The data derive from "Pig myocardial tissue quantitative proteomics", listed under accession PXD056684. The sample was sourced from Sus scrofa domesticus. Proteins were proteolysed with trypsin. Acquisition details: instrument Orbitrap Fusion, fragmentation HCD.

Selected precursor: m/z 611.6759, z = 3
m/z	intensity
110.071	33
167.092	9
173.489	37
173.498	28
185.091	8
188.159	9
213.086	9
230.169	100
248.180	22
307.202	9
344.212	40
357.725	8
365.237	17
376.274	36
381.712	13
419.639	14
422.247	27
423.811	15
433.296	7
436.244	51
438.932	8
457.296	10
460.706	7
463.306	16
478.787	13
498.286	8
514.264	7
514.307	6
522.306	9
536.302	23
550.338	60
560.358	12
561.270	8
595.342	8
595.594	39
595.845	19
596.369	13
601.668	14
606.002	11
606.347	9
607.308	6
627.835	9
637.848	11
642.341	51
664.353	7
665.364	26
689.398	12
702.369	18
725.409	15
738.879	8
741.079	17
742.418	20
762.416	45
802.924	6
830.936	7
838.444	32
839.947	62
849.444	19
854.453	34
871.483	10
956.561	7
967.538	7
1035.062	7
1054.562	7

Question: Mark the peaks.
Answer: 376.27 -> y1; 463.31 -> y2; 550.34 -> y3; 665.36 -> y4; 762.42 -> y5; 381.71 -> y5(2+); 849.44 -> y6; 344.21 -> b1; 457.30 -> b2; 307.20 -> b3(2+); 871.48 -> b5; 436.24 -> b5(2+); 536.30 -> b7(2+); 642.34 -> b9(2+); 596.37 -> b3-17; 725.41 -> b4-17; 854.45 -> b5-17; 967.54 -> b6-17; 1054.56 -> b7-17; 606.00 -> prec-17(3+); 185.09 -> internal-SP; 213.09 -> internal-PD; 230.17 -> intact tag

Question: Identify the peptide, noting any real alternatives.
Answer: (tmt)-NLREEISPDSSK(tmt)
Certainty: 99%

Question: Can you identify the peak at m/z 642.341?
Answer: At m/z 642.341 the ion is b9(2+), which denotes the first 9 residues (NLREEISPD), charge 2+.

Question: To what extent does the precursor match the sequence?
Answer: Since the calculated m/z is 611.6755, the error works out to +0.7 ppm.

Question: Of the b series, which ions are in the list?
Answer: b1, b2, b3, b5, b7 and b9.

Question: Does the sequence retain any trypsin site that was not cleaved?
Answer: 1 left uncut: after R3.